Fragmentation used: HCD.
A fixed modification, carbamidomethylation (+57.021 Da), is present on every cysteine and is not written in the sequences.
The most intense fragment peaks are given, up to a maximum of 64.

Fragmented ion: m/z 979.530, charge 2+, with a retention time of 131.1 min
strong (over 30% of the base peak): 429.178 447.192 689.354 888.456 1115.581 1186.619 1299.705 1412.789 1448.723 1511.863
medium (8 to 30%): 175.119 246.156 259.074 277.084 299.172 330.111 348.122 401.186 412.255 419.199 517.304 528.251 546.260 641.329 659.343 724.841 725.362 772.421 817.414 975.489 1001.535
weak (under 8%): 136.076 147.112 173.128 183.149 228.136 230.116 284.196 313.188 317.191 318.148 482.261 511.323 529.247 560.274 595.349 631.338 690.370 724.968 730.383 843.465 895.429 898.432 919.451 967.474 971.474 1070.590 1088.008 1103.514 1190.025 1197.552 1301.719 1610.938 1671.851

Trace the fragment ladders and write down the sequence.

Precursor m/z 979.530, charge 2+, neutral mass 1957.045 Da.

The y series is read from the C-terminus and starts from water plus a proton (19.018):
y1 175.119: +156.101 = R
y2 246.156: +71.037 = A
y3 317.191: +71.035 = A
y5 517.304: +200.113 = a gap consistent with L/I + S, or T + V
y7 689.354: +172.050 = a gap consistent with D + G
y8 817.414: +128.060 = Q
y9 888.456: +71.042 = A
y10 1001.535: +113.079 = L/I
y11 1115.581: +114.046 = N
y12 1186.619: +71.038 = A
y13 1299.705: +113.086 = L/I
y14 1412.789: +113.084 = L/I
y15 1511.863: +99.074 = V
y16 1610.938: +99.075 = V
Gap between the last y ion and the whole peptide (MH+): 347.11 = an unassigned stretch

Start at 1.007 (a proton) and follow the b series from the N-terminus:
b2 277.084: +276.077 = a gap consistent with E + M(+15.99)
b3 348.122: +71.038 = A
b4 447.192: +99.070 = V
b5 546.260: +99.068 = V
b6 659.343: +113.083 = L/I
b7 772.421: +113.078 = L/I
b8 843.465: +71.044 = A
b10 1070.590: +227.125 = a gap consistent with A + R, or L/I + N, or Q + V

That gives <276.077>AVVLLANLAQ<172.050><200.113>AAR; these steps do not settle the rest. L = Leu or Ile.

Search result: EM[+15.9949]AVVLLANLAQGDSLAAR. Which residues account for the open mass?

The gap of 276.077 is EM[+15.9949], calculated 276.078.
The gap of 172.050 is GD, calculated 172.048.
The gap of 200.113 is SL, calculated 200.116.
Whole peptide: calculated 1957.030 Da, measured 1957.045.

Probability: 0.99
Fragment matches: 175.119 [y1], 246.156 [y2], 317.191 [y3], 517.304 [y5], 689.354 [y7], 817.414 [y8], 888.456 [y9], 1001.535 [y10], 1115.581 [y11], 1186.619 [y12], 1299.705 [y13], 1412.789 [y14], 1511.863 [y15], 1610.938 [y16], 277.084 [b2], 348.122 [b3], 447.192 [b4], 546.260 [b5], 659.343 [b6], 772.421 [b7], 843.465 [b8], 1070.590 [b10], 259.074 [b2-H2O], 330.111 [b3-H2O], 429.178 [b4-H2O], 482.261 [b5-CH4SO], 528.251 [b5-H2O], 595.349 [b6-CH4SO], 641.329 [b6-H2O], 419.199 [a4], 228.136 [int. NL], 299.172 [int. LAN], 313.188 [int. LAQ], 318.148 [int. M[+15.9949]AV], 412.255 [int. LLAN]